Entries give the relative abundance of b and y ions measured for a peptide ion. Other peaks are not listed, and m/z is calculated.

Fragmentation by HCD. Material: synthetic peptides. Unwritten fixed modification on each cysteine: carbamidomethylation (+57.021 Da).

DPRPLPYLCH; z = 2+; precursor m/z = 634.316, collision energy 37
156.077: 10000 <y1>
316.107: 2844 <y2>
338.692: 133 <b6(2+)>
369.188: 126 <b3>
429.191: 570 <y3>
528.276: 134 <y8(2+)>
576.803: 2971 <y9(2+)>
579.325: 280 <b5>
592.255: 148 <y4>
689.308: 899 <y5>
839.441: 274 <b7>
899.444: 414 <y7>

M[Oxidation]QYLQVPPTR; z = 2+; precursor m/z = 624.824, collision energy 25
175.119: 220 <y1>
276.101: 2328 <b2>
373.219: 518 <y3>
439.165: 2454 <b3>
470.272: 10000 <y4>
552.249: 999 <b4>
569.341: 1725 <y5>
680.307: 991 <b5>
697.399: 2461 <y6>
779.376: 2446 <b6>
810.483: 2642 <y7>
876.428: 55 <b7>
973.547: 2979 <y8>
1074.529: 53 <b9>
1101.605: 204 <y9>

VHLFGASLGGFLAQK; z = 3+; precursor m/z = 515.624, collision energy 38
147.113: 2045 <y1>
230.150: 83 <y4(2+)>
237.135: 10000 <b2>
275.171: 2979 <y2>
303.684: 406 <y5(2+)>
346.208: 6396 <y3>
350.219: 9351 <b3>
356.692: 266 <b7(2+)>
413.235: 79 <b8(2+)>
459.293: 4241 <y4>
497.287: 1582 <b4>
554.309: 2361 <b5>
606.361: 1270 <y5>
625.346: 3584 <b6>
663.382: 2350 <y6>
712.378: 3191 <b7>
720.404: 8604 <y7>
833.488: 402 <y8>
920.520: 77 <y9>
939.505: 292 <b10>

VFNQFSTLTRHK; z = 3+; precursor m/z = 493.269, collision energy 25
147.113: 157 <y1>
247.144: 996 <b2>
284.172: 95 <y2>
327.706: 11 <y5(2+)>
361.187: 112 <b3>
421.746: 215 <y7(2+)>
440.273: 63 <y3>
489.246: 97 <b4>
495.280: 648 <y8(2+)>
541.320: 196 <y4>
559.309: 797 <y9(2+)>
616.331: 10000 <y10(2+)>
636.314: 72 <b5>
654.405: 112 <y5>
666.346: 37 <b11(2+)>
689.865: 6284 <y11(2+)>
755.452: 162 <y6>
842.484: 295 <y7>
989.553: 284 <y8>
1117.611: 13 <y9>
1194.627: 10 <b10>

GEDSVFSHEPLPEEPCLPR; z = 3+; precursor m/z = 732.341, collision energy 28
175.119: 420 <y1>
187.071: 1132 <b2>
272.172: 941 <y2>
302.098: 649 <b3>
321.673: 1416 <y5(2+)>
385.256: 290 <y3>
389.130: 405 <b4>
499.242: 10000 <y8(2+)>
543.230: 815 <b10(2+)>
545.286: 411 <y4>
599.772: 553 <b11(2+)>
642.339: 4927 <y5>
648.299: 380 <b12(2+)>
737.361: 585 <y12(2+)>
771.382: 1927 <y6>
777.341: 436 <b14(2+)>
780.877: 443 <y13(2+)>
854.412: 1396 <y14(2+)>
900.424: 1470 <y7>
988.401: 2246 <b9>
997.477: 7124 <y8>
1004.975: 1053 <y17(2+)>
1198.537: 4036 <b11>
1207.614: 1014 <y10>

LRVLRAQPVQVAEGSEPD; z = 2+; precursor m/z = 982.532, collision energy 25
231.098: 1567 <y2>
270.192: 217 <b2>
581.364: 199 <b10(2+)>
630.899: 335 <b11(2+)>
638.446: 166 <b5>
666.417: 576 <b12(2+)>
709.483: 165 <b6>
730.938: 4868 <b13(2+)>
759.449: 352 <b14(2+)>
802.965: 390 <b15(2+)>
837.542: 465 <b7>
867.487: 10000 <b16(2+)>
916.013: 1483 <b17(2+)>
925.990: 197 <y17(2+)>
1127.521: 262 <y11>

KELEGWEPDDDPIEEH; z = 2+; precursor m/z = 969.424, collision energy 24
156.077: 5791 <y1>
258.145: 453 <b2>
285.119: 2627 <y2>
371.229: 962 <b3>
414.162: 2209 <y3>
500.271: 2030 <b4>
527.246: 179 <y4>
557.293: 667 <b5>
624.299: 10000 <y5>
706.304: 551 <b12(2+)>
739.326: 2289 <y6>
743.372: 3157 <b6>
762.846: 110 <b13(2+)>
827.368: 522 <b14(2+)>
840.855: 621 <y14(2+)>
854.353: 1398 <y7>
872.415: 7739 <b7>
891.889: 626 <b15(2+)>
905.376: 610 <y15(2+)>
1066.432: 7974 <y9>
1084.495: 980 <b9>
1195.475: 1705 <y10>
1199.521: 1455 <b10>
1314.548: 3398 <b11>
1381.554: 225 <y11>
1438.576: 591 <y12>
1524.685: 137 <b13>

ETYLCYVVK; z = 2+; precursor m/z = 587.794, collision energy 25
147.113: 1825 <y1>
231.098: 1288 <b2>
246.181: 1637 <y2>
345.250: 665 <y3>
391.217: 936 <y6(2+)>
394.161: 442 <b3>
472.749: 2449 <y7(2+)>
507.245: 124 <b4>
508.313: 2379 <y4>
523.273: 295 <y8(2+)>
668.344: 10000 <y5>
781.428: 5474 <y6>
929.407: 75 <b7>
944.491: 4307 <y7>
1045.539: 276 <y8>

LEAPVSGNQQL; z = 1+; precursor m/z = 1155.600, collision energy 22
260.160: 165 <y2>
314.171: 45 <b3>
388.219: 273 <y3>
411.224: 64 <b4>
502.262: 342 <y4>
510.292: 261 <b5>
559.283: 640 <y5>
597.324: 628 <b6>
646.315: 4778 <y6>
654.346: 554 <b7>
745.384: 113 <y7>
768.389: 1598 <b8>
842.437: 10000 <y8>
896.447: 3611 <b9>
913.474: 6240 <y9>
1024.506: 4333 <b10>
1042.516: 172 <y10>

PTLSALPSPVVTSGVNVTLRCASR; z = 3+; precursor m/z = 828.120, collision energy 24
175.119: 78 <y1>
199.108: 491 <b2>
312.192: 365 <b3>
399.224: 346 <b4>
470.261: 1056 <b5>
583.345: 1979 <b6>
680.398: 51 <b7>
762.404: 176 <y6>
767.430: 103 <b8>
858.465: 320 <y16(2+)>
901.981: 226 <y17(2+)>
950.507: 10000 <y18(2+)>
1007.049: 1390 <y19(2+)>
1042.568: 802 <y20(2+)>
1075.586: 48 <b21(2+)>
1086.084: 1194 <y21(2+)>
1142.626: 839 <y22(2+)>
1193.150: 182 <y23(2+)>

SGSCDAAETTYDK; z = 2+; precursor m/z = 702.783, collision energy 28
145.061: 1731 <b2>
147.113: 2045 <y1>
232.093: 1913 <b3>
262.140: 2404 <y2>
425.203: 2805 <y3>
526.251: 2456 <y4>
587.240: 1982 <y10(2+)>
627.298: 3188 <y5>
756.341: 4827 <y6>
827.378: 6460 <y7>
898.415: 10000 <y8>
1013.442: 6323 <y9>
1173.473: 2820 <y10>

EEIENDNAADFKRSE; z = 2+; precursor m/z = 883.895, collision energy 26
148.060: 137 <y1>
235.092: 204 <y2>
259.092: 8691 <b2>
372.177: 2703 <b3>
391.194: 4531 <y3>
426.714: 79 <y7(2+)>
462.233: 132 <y8(2+)>
501.219: 1512 <b4>
519.289: 2102 <y4>
576.768: 311 <y10(2+)>
615.262: 528 <b5>
633.789: 3113 <y11(2+)>
666.357: 6821 <y5>
698.310: 4841 <y12(2+)>
730.289: 1936 <b6>
754.852: 10000 <y13(2+)>
766.852: 2025 <b13(2+)>
781.384: 3677 <y6>
810.368: 1455 <b14(2+)>
819.374: 2998 <y14(2+)>
844.332: 450 <b7>
852.421: 4497 <y7>
915.369: 1051 <b8>
923.458: 2588 <y8>
986.406: 278 <b9>
1037.501: 5078 <y9>
1101.433: 1116 <b10>
1152.528: 2546 <y10>
1266.571: 3601 <y11>
1376.596: 125 <b12>
1395.614: 2798 <y12>
1508.698: 549 <y13>

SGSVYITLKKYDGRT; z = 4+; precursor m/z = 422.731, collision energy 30
120.066: 737 <y1>
145.061: 2852 <b2>
232.093: 792 <b3>
276.167: 101 <y2>
306.143: 136 <y5(2+)>
327.522: 172 <y8(3+)>
331.161: 449 <b4>
333.188: 3623 <y3>
361.205: 664 <y9(3+)>
370.190: 592 <y6(2+)>
398.900: 440 <y10(3+)>
414.236: 247 <b11(3+)>
434.238: 2937 <y7(2+)>
448.215: 1738 <y4>
453.254: 1384 <y11(3+)>
486.277: 453 <y12(3+)>
490.780: 2722 <y8(2+)>
494.225: 310 <b5>
515.287: 547 <y13(3+)>
534.295: 208 <y14(3+)>
541.304: 9585 <y9(2+)>
597.846: 5527 <y10(2+)>
611.278: 3313 <y5>
620.850: 140 <b11(2+)>
679.377: 10000 <y11(2+)>
728.912: 1088 <y12(2+)>
739.373: 3594 <y6>
867.468: 1519 <y7>
980.552: 381 <y8>
1081.600: 554 <y9>